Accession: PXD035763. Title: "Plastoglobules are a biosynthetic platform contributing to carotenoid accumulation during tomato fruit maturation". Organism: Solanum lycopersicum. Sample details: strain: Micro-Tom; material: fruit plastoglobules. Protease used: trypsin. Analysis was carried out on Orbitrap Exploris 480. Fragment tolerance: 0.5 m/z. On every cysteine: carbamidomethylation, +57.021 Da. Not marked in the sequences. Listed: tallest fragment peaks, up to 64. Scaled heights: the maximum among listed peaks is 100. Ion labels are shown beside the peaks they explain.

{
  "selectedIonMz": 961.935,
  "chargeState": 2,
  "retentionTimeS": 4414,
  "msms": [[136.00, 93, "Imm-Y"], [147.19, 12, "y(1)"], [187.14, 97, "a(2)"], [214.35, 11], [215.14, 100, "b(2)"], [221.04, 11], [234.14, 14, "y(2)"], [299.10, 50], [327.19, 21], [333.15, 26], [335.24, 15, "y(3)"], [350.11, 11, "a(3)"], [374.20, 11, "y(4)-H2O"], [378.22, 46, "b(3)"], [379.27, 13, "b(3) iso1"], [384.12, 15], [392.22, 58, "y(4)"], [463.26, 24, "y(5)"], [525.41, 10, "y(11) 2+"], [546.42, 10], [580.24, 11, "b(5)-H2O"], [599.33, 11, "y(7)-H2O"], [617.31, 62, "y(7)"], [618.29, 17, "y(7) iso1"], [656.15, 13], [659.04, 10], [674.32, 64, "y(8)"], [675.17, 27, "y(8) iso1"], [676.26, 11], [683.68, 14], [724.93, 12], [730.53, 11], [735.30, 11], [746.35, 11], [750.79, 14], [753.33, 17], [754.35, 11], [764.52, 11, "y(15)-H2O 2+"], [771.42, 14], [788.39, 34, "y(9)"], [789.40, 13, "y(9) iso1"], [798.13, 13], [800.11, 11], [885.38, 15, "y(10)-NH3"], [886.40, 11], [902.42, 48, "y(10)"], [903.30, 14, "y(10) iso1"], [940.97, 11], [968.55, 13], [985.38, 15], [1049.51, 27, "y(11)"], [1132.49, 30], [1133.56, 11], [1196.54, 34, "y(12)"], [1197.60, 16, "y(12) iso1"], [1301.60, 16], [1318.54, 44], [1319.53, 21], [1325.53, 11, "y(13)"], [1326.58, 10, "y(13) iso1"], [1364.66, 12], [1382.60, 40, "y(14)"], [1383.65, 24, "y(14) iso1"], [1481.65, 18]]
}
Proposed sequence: TLYYGEFM(+15.99)NNGPGAGTSK
Conf.: 85%
Competing matches: TLYYGEYMNNGPGAGTSK (prob. 15%)
More than one peptide fits the precursor and some of the fragments.
Formula: C84H123N21O29S | Share of listed intensity explained: 66% | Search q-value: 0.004 | Precursor neutral mass: 1921.855 Da